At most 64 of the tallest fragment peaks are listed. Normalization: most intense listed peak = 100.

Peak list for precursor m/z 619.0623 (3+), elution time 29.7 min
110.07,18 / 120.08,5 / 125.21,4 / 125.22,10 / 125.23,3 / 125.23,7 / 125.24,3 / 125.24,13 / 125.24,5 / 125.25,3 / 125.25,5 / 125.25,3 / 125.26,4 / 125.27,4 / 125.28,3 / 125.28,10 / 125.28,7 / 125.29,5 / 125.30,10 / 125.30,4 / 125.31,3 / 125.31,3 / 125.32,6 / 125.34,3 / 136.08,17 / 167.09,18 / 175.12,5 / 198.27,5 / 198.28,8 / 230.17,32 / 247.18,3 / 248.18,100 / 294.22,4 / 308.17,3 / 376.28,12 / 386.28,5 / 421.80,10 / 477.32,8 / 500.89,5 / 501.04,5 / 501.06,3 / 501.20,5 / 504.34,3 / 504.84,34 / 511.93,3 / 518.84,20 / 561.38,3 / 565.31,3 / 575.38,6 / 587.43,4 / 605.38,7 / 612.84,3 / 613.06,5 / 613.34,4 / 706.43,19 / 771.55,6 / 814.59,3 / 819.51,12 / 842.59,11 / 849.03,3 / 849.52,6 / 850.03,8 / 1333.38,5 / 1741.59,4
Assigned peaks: {"110.07": "immonium H", "230.17": "tag ion", "294.22": "b1^2+", "376.28": "y1", "386.28": "b3^2+", "421.80": "b4^2+", "477.32": "y2", "518.84": "b5^2+", "575.38": "b6^2+", "587.43": "b1", "605.38": "y3", "613.06": "precursor-H2O^3+", "706.43": "y4", "771.55": "b3", "814.59": "a4", "819.51": "y5", "842.59": "b4"}
Proposed sequence: (+229.16)-K(+229.16)IAAH(+57.02)LTQTK(+229.16)
Conf.: high
Other possibilities: none in contention
Modified residues: a TMT 6/10/11-plex tag on the N-terminus, a TMT 6/10/11-plex tag on K1, carbamidomethylation on H5 and a TMT 6/10/11-plex tag on K10
Elemental formula: C75[13C]12H150N19[15N]3O21
Precursor mass error: -0.5 ppm
Share of listed intensity explained: 32%
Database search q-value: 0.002

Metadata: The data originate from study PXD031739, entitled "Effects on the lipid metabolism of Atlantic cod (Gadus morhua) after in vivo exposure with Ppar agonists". This sample is of Gadus morhua origin. The sample: material: liver. Digestion: trypsin. MS/MS on Q Exactive, fragmentation by HCD.